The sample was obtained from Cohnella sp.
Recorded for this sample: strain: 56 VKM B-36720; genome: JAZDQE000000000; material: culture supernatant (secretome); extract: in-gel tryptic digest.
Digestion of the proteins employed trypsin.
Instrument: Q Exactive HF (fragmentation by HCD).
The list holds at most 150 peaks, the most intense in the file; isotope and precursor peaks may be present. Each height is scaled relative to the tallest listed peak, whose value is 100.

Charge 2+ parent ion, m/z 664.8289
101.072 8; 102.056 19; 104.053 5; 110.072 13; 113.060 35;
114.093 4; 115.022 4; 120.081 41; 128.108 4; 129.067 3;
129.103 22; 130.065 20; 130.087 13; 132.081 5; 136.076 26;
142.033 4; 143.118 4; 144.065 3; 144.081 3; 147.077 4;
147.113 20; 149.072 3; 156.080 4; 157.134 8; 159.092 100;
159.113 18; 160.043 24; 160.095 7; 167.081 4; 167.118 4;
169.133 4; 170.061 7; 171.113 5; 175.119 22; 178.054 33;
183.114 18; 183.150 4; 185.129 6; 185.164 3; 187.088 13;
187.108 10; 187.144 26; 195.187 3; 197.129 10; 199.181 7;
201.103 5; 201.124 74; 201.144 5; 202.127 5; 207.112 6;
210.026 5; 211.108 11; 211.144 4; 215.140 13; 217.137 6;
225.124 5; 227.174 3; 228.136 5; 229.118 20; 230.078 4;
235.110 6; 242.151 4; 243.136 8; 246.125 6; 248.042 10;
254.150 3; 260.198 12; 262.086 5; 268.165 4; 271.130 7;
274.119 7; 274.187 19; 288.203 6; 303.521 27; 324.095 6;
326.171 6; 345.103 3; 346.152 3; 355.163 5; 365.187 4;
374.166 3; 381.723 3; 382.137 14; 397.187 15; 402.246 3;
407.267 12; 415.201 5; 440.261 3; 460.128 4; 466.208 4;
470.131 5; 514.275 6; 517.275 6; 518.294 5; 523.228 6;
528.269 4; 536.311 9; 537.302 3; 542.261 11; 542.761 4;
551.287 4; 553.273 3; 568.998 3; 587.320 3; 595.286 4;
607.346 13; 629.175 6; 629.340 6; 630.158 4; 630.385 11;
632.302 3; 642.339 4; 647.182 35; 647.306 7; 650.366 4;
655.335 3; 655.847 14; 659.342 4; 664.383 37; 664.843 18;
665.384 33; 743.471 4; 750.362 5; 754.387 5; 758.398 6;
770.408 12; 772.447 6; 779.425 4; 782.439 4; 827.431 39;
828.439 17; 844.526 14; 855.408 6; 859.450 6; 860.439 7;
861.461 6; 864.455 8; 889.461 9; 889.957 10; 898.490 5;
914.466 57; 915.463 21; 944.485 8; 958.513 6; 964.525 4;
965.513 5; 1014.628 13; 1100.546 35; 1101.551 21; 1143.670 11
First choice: EVWSGYAEFLK
Confidence: high, 99%
Precursor neutral mass: 1327.643 Da; Residues whose order the peaks leave open: E1-V2
Peak annotations: 159.09: W immonium; 201.12: a2+; 914.47: y8+; 120.08: F immonium; 827.43: y7+; 1100.55: y9+; 136.08: Y immonium; 129.10: y1-H2O+; 915.46: y8+ 13C; 1101.55: y9+ 13C; 147.11: y1+; 229.12: b2+; 102.06: a1+; 828.44: y7+ 13C; 397.19: b3-H2O+; 130.09: y1-NH3+; 607.35: y5+; 407.27: y3+; 260.20: y2+; 770.41: y6+; 542.26: y9-NH3++; 211.11: b2-H2O+; 536.31: y4+; 274.12: int WS; 160.10: W immonium 13C; 235.11: int YA; 207.11: int YA-CO; 246.13: int WS-CO; 415.20: b3+; 518.29: y4-H2O+; 202.13: a2+ 13C; 542.76: y9-NH3++ 13C